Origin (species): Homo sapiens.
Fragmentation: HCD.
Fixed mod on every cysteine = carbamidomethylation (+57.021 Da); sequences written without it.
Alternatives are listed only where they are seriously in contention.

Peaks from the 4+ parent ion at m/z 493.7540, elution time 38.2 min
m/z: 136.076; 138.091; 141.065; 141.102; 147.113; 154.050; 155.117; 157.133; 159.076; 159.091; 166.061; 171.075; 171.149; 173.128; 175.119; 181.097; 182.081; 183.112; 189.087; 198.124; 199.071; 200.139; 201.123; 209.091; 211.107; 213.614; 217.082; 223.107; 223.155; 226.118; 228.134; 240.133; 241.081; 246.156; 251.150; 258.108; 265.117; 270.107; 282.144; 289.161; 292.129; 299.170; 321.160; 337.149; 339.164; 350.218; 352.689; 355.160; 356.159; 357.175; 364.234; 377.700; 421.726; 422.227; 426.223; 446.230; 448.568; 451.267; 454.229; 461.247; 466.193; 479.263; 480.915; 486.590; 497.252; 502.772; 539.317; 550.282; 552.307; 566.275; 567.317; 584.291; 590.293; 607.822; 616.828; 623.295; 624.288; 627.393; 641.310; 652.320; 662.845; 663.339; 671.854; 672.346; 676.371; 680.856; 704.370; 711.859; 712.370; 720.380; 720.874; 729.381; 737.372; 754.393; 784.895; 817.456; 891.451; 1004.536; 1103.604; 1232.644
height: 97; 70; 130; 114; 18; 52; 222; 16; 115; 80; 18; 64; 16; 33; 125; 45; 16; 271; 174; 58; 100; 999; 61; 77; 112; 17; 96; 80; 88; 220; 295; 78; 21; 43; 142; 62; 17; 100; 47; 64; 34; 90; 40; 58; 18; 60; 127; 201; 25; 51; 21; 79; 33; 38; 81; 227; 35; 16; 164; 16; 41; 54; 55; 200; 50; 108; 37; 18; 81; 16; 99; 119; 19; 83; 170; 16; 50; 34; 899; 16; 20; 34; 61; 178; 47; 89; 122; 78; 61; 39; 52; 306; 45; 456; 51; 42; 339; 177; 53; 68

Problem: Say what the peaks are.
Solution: y1 = 175.12, y2 = 289.16, y3 = 426.22, y3^2 = 213.61, y4 = 497.25, y5 = 584.29, y6 = 641.31, y6^2 = 321.16, y7 = 754.39, y7^2 = 377.70, y8 = 891.45, y8^2 = 446.23, y9 = 1004.54, y9^2 = 502.77, y10 = 1103.60, y10^2 = 552.31, y11 = 1232.64, y11^2 = 616.83, y12^2 = 680.86, y13^2 = 729.38, y13^3 = 486.59, b2 = 228.13, b3 = 299.17, y5-H2O = 566.28, y6-H2O = 623.30, y6-NH3 = 624.29, y7-NH3 = 737.37, y11-H2O^2 = 607.82, y12-H2O^2 = 671.85, y12-NH3^2 = 672.35, y13-H2O^2 = 720.38, y13-NH3^2 = 720.87, y14-H2O^2 = 784.90, b2-NH3 = 211.11, b3-NH3 = 282.14, a2 = 200.14, internal-AS-H2O = 141.07, internal-AS = 159.08, internal-SE-CO = 189.09, internal-PQ-CO = 198.12, internal-SE-H2O = 199.07, internal-SE = 217.08, internal-LH-CO = 223.16, internal-PQ = 226.12, internal-LH = 251.15, internal-QE = 258.11, internal-EPQ-H2O = 337.15, internal-QEV-H2O = 339.16, internal-VLH = 350.22, internal-EPQ = 355.16, internal-QEV = 357.18, internal-LHI = 364.23, internal-PQEV = 454.23, internal-EVLH = 479.26, internal-PQEVLH = 704.37

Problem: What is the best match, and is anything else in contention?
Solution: NLASEPQEVLHIGSAHNR
Probability correct: 0.99
Other possibilities: none

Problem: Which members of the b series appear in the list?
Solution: b2 and b3.

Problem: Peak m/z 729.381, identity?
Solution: The annotation at m/z 729.381 is y13^2, which stands for the last 13 residues (PQEVLHIGSAHNR), charge 2+.

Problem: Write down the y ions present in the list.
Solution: y1, y2, y3, y4, y5, y6, y7, y8, y9, y10, y11, y12 and y13.

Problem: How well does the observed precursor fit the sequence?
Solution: The deviation from the calculated m/z of 493.7553 is -2.7 ppm.